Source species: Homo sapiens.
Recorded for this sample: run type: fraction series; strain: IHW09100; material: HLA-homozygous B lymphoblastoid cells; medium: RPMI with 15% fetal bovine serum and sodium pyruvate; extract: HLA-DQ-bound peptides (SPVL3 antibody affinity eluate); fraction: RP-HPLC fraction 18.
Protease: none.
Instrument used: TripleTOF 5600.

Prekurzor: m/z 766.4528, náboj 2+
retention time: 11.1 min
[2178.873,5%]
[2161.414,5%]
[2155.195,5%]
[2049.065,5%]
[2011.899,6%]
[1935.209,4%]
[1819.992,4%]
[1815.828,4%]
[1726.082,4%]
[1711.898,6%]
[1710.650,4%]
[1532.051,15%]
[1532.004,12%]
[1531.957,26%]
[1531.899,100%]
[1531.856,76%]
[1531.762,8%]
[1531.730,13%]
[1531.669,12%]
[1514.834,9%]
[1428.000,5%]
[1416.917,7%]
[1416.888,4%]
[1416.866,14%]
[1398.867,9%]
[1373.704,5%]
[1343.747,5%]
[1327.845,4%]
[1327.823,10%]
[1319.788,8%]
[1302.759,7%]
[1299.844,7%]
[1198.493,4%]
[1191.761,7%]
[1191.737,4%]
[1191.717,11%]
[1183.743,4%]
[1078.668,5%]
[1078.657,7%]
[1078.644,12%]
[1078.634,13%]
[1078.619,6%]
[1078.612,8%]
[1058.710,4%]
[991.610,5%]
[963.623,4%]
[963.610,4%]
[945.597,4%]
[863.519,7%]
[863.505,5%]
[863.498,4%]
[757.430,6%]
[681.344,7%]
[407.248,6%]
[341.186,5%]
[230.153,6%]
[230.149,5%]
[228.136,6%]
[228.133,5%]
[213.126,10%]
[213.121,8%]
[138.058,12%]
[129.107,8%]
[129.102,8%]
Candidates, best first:
1. (+42.01)-AVQISKKRKFVAD | 0.90
Modified residues: acetylation on the N-terminus
Error: +1.8 ppm
Source protein: Small ribosomal subunit protein uS3 (RPS3, P23396)
Taxon: Homo sapiens
Neutral mass: 1530.891 Da
Residues the ladder does not order: A1-V2, K7-V11
Annotated peaks: 1531.899 p, 1078.634 y9, 1191.717 y10, 1327.823 b11, 1398.867 b12, 213.121 b2, 1319.788 y11, 1302.759 y11-NH3, 863.505 y7, 341.186 b3, 991.610 y8